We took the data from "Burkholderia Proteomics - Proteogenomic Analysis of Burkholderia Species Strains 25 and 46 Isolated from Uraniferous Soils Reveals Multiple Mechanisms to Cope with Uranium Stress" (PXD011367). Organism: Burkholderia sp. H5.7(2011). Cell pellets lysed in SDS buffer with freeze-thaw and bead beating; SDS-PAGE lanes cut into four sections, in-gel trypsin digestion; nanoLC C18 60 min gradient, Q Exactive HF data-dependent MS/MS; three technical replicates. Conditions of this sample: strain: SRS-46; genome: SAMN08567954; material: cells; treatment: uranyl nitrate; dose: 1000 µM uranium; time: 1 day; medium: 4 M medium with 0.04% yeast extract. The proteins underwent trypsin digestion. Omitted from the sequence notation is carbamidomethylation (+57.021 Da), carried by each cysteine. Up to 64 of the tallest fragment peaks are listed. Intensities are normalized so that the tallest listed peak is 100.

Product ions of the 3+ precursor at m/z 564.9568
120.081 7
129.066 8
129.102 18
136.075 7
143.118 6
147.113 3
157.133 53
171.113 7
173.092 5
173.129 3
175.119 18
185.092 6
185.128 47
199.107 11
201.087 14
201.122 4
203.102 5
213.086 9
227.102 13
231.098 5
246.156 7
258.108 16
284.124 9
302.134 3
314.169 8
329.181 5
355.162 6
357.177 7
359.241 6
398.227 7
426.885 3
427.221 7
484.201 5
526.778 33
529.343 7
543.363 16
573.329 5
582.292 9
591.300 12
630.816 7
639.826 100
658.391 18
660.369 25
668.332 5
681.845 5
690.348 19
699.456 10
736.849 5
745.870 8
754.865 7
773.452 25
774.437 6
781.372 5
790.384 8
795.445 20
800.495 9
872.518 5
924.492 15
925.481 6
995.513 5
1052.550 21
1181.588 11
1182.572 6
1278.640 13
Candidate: LAETPEGAEHDALLAR
Estimated confidence: near certain
Other contenders: none found
Elemental formula: C72H117N21O26
Monoisotopic mass: 1691.8479 Da
Matched intensity: 75%
Backbone bonds with an ion: 13 of 15
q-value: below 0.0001
Measured neutral mass: 1691.849 Da
Assignments: y12^2 at 639.826; a2 at 157.133; b2 at 185.128; y10^2 at 526.778; y10 at 1052.550; y7 at 795.445; y13^2 at 690.348; y1 at 175.119; y6 at 658.391; internal EGA at 258.108; y5 at 543.363; y8 at 924.492; internal AE at 201.087; y12 at 1278.640; internal PE at 227.102; y11^2 at 591.300; internal TP at 199.107; y11 at 1181.588; internal ET-H2O at 213.086; internal PEG at 284.124; y11-H2O^2 at 582.292; y15^2 at 790.384; y14-H2O^2 at 745.870; internal GA at 129.066; b3 at 314.169; internal TP-CO at 171.113; y12-H2O^2 at 630.816; y2 at 246.156; y7^2 at 398.227; y14^2 at 754.865; internal PEGA at 355.162; y3 at 359.241; internal AE-CO at 173.092; internal PEGAE at 484.201; y13-NH3^2 at 681.845; internal ET-CO at 203.102; internal ET at 231.098; internal AET at 302.134